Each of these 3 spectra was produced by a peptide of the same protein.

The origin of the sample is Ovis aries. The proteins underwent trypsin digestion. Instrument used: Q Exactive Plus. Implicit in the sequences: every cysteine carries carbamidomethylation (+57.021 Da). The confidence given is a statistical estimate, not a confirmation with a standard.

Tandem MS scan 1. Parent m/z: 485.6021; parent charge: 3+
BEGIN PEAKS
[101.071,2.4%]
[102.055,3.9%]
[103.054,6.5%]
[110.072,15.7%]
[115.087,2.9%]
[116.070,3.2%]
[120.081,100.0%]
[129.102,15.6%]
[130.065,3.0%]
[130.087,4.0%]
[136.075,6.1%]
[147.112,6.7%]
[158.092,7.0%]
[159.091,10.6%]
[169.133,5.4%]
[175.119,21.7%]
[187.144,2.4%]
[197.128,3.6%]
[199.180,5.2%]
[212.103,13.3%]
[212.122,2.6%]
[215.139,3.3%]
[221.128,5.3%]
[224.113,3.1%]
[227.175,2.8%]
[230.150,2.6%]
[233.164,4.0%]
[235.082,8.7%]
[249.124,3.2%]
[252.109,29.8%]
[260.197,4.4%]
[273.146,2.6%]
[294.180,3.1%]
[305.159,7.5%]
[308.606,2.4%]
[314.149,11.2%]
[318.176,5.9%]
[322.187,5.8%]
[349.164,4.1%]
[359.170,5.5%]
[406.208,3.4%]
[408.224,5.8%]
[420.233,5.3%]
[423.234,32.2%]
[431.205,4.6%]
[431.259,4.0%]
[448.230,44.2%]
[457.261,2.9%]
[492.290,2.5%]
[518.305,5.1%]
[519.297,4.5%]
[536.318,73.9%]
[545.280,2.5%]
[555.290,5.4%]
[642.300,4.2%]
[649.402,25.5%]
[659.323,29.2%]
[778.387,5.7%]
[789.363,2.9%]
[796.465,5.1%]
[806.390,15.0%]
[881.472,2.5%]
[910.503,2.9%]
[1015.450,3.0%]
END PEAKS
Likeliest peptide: NHPVPNFLLTFR
Confidence in the match: 0.99
Identified fragments: 110.07: H immonium; 120.08: F immonium; 158.09: y_1-NH3; 169.13: int(PV-CO); 175.12: y_1; 187.14: int(LT-CO); 197.13: int(PV); 199.18: int(LL-CO); 212.10: int(PN); 212.12: y_3++; 215.14: int(LT); 221.13: int(TF-CO); 224.11: a_2; 227.18: int(LL); 235.08: b_2-NH3; 249.12: int(TF); 252.11: b_2; 273.15: b_5++; 294.18: int(PVP); 305.16: y_2-NH3; 322.19: y_2; 349.16: b_3; 359.17: int(PNF); 406.21: y_3-NH3; 408.22: int(PVPN); 420.23: a_4; 423.23: y_3; 431.21: b_4-NH3; 448.23: b_4; 518.31: y_4-H2O; 519.30: y_4-NH3; 536.32: y_4; 545.28: b_5; 555.29: int(PVPNF); 642.30: b_6-NH3; 649.40: y_5; 659.32: b_6; 789.36: b_7-NH3; 796.47: y_6; 806.39: b_7; 910.50: y_7

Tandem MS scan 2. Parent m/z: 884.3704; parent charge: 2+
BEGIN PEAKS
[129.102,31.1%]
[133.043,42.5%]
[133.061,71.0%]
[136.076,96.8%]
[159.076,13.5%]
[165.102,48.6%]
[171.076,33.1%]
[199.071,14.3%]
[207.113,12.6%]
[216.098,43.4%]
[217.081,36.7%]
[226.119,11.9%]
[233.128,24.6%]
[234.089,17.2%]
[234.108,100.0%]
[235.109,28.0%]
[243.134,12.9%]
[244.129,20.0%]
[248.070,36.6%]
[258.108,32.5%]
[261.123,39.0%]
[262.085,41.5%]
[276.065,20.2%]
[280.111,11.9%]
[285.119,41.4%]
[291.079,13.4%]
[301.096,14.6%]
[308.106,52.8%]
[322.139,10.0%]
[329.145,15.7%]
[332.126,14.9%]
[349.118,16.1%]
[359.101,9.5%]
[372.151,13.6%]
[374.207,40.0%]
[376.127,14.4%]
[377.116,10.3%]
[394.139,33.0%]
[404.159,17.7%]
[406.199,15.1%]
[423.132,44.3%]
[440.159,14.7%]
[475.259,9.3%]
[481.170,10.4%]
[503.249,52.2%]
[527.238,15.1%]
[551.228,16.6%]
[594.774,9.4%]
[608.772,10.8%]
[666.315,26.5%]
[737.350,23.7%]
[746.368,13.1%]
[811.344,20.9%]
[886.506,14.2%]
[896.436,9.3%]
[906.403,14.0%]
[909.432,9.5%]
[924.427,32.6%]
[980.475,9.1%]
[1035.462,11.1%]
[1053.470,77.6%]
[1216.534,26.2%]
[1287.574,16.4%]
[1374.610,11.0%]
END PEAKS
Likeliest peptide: FCDKPYLEYASCTN
Confidence in the match: 0.99
Identified fragments: 133.04: C(cam) immonium; 133.06: y_1; 136.08: Y immonium; 159.08: int(AS); 207.11: int(YA-CO); 216.10: y_2-H2O; 217.08: y_2-NH3; 233.13: int(PY-CO); 234.09: int(CT-CO); 234.11: y_2; 235.11: int(YA); 243.13: int(LE); 244.13: int(DK); 248.07: int(SC); 261.12: int(PY); 262.09: int(CT); 276.07: int(CD); 280.11: a_2; 308.11: b_2; 322.14: int(YAS); 349.12: int(SCT); 374.21: int(PYL); 376.13: y_3-H2O; 377.12: y_3-NH3; 394.14: y_3; 404.16: int(CDK); 406.20: int(YLE); 423.13: b_3; 481.17: y_4; 503.25: int(PYLE); 527.24: b_8++; 551.23: b_4; 608.77: b_9++; 666.32: int(PYLEY); 737.35: int(PYLEYA); 811.34: b_6; 896.44: a_7; 924.43: b_7; 1035.46: b_8-H2O; 1053.47: b_8; 1216.53: b_9; 1287.57: b_10; 1374.61: b_11

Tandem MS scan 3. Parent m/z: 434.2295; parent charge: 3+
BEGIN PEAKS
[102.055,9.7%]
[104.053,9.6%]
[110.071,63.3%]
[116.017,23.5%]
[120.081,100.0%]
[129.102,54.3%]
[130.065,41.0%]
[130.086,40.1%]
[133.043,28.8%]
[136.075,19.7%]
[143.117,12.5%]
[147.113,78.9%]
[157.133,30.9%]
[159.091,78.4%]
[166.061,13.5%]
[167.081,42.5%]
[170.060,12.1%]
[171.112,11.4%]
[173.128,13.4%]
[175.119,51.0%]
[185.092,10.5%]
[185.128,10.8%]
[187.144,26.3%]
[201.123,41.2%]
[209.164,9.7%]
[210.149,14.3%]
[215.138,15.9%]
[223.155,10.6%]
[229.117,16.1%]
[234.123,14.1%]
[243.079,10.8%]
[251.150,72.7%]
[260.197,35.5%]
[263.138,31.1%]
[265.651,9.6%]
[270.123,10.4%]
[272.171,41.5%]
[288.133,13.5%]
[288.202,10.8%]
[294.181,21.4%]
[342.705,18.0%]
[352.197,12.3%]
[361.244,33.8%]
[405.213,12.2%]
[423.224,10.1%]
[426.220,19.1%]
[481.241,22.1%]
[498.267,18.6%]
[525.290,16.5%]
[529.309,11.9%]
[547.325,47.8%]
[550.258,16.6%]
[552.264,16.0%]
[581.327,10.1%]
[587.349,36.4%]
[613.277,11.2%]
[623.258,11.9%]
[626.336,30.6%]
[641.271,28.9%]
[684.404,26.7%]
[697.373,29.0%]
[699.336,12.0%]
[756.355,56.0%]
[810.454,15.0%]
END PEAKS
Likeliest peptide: LHTECLWTIK
Confidence in the match: 0.99
Identified fragments: 102.06: E immonium; 110.07: H immonium; 129.10: y_1-H2O; 130.09: y_1-NH3; 133.04: C(cam) immonium; 147.11: y_1; 159.09: W immonium; 223.16: a_2; 251.15: b_2; 260.20: y_2; 265.65: y_4-NH3++; 352.20: b_3; 361.24: y_3; 481.24: b_4; 529.31: y_4-H2O; 547.33: y_4; 613.28: a_5; 623.26: b_5-H2O; 641.27: b_5

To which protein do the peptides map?
CUB domain-containing protein (JEQ12_011725, A0A836CSK9).

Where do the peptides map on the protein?
LHTECLWTIK (167-176), FCDKPYLEYASCTN (214-227), NHPVPNFLLTFR (238-249).

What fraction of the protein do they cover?
14% (36 of 252 residues).